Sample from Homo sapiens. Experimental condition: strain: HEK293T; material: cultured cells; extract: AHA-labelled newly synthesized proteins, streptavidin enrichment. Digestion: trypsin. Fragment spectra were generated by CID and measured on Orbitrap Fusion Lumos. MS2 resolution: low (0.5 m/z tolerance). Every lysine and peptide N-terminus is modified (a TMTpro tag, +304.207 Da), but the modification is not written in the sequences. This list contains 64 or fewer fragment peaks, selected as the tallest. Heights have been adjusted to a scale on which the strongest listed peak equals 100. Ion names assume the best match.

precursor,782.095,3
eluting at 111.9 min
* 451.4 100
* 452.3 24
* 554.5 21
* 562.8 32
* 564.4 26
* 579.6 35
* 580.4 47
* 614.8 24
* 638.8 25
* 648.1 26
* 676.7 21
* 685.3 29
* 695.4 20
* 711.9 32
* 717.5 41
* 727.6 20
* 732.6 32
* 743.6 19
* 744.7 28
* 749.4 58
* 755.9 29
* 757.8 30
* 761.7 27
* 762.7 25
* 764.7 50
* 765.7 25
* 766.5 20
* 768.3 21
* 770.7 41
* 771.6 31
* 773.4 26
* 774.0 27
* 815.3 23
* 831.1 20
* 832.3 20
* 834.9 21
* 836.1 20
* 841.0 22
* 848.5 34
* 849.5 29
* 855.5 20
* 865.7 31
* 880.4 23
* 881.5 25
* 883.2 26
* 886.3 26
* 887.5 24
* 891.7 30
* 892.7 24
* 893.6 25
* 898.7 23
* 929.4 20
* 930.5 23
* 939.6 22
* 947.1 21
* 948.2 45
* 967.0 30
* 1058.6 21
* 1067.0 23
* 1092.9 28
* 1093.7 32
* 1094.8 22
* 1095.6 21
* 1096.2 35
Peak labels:
- y1, 451.4
- y1+i, 452.3
- y7^2, 554.5
- b7^2, 562.8
- y2, 580.4
- b9^2, 648.1
- b10^2, 676.7
- y3, 717.5
- y10^2, 749.4
- b5, 848.5
- y4, 880.4
- b13^2, 883.2
- y13^2, 898.7
Peptide: EDALDYLIGGLYHEK
Posterior probability: 98%
Next best: none in contention
Matched intensity: 26%; Species: Homo sapiens; Observed mass: 2343.263 Da; Order not shown by the fragments: E1-D2, A3-D5, Y6-L7